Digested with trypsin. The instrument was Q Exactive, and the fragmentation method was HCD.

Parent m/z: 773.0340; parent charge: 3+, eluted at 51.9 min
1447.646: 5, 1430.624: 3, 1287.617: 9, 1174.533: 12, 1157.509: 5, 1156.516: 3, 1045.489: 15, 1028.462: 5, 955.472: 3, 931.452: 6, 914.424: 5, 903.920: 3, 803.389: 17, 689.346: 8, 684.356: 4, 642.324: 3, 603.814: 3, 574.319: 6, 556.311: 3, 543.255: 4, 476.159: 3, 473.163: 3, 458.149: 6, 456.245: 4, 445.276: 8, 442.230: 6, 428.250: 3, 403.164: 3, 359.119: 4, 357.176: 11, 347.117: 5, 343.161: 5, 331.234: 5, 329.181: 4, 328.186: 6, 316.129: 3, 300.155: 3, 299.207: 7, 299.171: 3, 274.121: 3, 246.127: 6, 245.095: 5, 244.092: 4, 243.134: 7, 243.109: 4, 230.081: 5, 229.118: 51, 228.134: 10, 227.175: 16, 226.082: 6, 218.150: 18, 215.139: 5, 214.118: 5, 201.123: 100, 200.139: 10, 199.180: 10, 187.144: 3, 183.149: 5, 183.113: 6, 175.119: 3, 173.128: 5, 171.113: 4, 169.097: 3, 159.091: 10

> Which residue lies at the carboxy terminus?
Lysine, K.

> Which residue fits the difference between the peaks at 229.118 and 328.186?
The separation is 99.068, consistent with valine (V) at residue mass 99.068.

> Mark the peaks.
159.091 immonium W
171.113 int. GI
200.139 y(2)-H2O
201.123 a(2)
214.118 int. VGG
215.139 int. IE-CO
218.150 y(2)
226.082 int. EN-H2O
228.134 int. NI
229.118 b(2)
243.109 int. NQ
243.134 int. IE
244.092 int. EN
246.127 int. C[+57.0215]L-CO
274.121 int. C[+57.0215]L
299.171 int. NIA
300.155 int. GIE
316.129 int. EW
328.186 b(3)
331.234 y(3)
347.117 int. WC[+57.0215]
357.176 int. LEN
359.119 int. NDE
403.164 int. C[+57.0215]LE
428.250 y(4)-NH3
442.230 b(5)
445.276 y(4)
458.149 int. EWC[+57.0215]-H2O
473.163 int. NDEN
476.159 int. EWC[+57.0215]
556.311 y(5)-H2O
574.319 y(5)
684.356 b(7)
689.346 y(6)
803.389 y(7)
914.424 y(8)-NH3
931.452 y(8)
1028.462 y(9)-NH3
1045.489 y(9)
1156.516 y(10)-H2O
1157.509 y(10)-NH3
1174.533 y(10)
1287.617 y(11)
1430.624 y(12)-NH3
1447.646 y(12)

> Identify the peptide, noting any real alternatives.
DIVGGIEWC[+57.0215]LENQNDENIAK (0.99)

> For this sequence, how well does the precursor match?
Theoretical m/z 773.0304; mass error +4.7 ppm.